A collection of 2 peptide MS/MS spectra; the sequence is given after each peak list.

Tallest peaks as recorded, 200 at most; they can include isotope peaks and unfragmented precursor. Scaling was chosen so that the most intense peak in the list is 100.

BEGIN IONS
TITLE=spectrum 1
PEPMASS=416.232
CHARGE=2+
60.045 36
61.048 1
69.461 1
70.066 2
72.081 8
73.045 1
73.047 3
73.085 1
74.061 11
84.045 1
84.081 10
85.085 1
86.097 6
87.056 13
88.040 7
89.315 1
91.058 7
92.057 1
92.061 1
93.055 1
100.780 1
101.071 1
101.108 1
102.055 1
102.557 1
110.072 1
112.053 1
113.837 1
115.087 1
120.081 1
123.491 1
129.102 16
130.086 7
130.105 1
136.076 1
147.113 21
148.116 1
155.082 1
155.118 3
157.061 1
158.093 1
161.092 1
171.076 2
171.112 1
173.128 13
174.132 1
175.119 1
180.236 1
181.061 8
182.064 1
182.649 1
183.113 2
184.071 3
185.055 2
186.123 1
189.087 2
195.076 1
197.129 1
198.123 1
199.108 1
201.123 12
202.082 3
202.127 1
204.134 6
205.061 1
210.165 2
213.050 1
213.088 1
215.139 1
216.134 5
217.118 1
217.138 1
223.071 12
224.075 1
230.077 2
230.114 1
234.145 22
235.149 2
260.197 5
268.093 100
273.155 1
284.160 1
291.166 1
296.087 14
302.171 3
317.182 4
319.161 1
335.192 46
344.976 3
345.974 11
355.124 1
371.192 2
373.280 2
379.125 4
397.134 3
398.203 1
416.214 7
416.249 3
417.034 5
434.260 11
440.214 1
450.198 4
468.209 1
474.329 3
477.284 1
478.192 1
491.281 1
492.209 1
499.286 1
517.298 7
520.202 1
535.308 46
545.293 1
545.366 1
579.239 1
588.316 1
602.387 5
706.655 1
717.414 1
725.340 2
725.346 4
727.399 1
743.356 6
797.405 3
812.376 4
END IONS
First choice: NDGATILK
ID confidence: highly likely
Calculated monoisotopic mass: 830.4498 Da
Matched intensity: 19%
Cleavages seen: 7 of 7
Marked peaks:
74.061: immonium T
84.081: immonium K-17
85.085: immonium K-17 13C
86.097: immonium L/I
87.056: a1
88.040: immonium D
101.108: immonium K
129.102: y1-18
130.086: y1-17
130.105: y1-18 13C
147.113: y1
148.116: y1 13C
202.082: a2
213.050: b2-17
230.077: b2
260.197: y2
373.280: y3
474.329: y4
545.366: y5
602.387: y6
717.414: y7

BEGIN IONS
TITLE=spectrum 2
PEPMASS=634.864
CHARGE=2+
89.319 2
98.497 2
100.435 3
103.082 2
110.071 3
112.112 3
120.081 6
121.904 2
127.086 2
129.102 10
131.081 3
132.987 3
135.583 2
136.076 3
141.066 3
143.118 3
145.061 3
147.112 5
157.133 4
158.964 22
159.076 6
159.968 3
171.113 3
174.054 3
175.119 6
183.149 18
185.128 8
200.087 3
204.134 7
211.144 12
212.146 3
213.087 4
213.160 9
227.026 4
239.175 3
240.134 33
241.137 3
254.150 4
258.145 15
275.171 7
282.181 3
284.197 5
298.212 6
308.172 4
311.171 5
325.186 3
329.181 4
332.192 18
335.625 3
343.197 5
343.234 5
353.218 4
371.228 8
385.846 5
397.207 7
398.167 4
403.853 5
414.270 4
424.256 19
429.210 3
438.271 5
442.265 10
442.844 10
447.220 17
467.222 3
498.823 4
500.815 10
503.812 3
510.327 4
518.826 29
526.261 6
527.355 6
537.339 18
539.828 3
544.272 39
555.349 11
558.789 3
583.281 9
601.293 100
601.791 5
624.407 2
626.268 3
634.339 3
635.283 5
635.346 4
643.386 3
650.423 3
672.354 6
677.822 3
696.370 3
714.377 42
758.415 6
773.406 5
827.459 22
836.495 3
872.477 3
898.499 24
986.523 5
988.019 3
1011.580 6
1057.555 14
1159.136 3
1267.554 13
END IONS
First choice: GTVLALLGPN[Deamidated]GAGK
ID confidence: almost certain
Calculated monoisotopic mass: 1267.7136 Da
Matched intensity: 59%
Cleavages seen: 12 of 13
Marked peaks:
129.102: y1-18
131.081: a2
141.066: b2-18
143.118: internal LG-28
147.112: y1
157.133: internal LA-28
159.076: b2
171.113: internal LG
185.128: internal LA
204.134: y2
213.087: internal PN[Deamidated]
213.160: internal VL
240.134: b3-18
241.137: b3-18 13C
258.145: b3
275.171: y3
284.197: internal VLA
298.212: internal LAL
332.192: y4
343.234: a4
353.218: b4-18
371.228: b4
398.167: internal PN[Deamidated]GAG
414.270: a5
424.256: b5-18
442.265: b5
447.220: y5
527.355: a6
537.339: b6-18
544.272: y6
555.349: b6
601.293: y7
650.423: b7-18
714.377: y8
827.459: y9
898.499: y10
1011.580: y11

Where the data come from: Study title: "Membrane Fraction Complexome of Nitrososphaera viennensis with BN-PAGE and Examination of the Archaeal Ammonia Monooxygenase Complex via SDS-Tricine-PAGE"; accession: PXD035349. Sample: Nitrososphaera viennensis EN76. Digest: trypsin. Recorded on Q Exactive HF. The peak lists were processed by MaxQuant, which moves fragments of known charge to their 1+ m/z.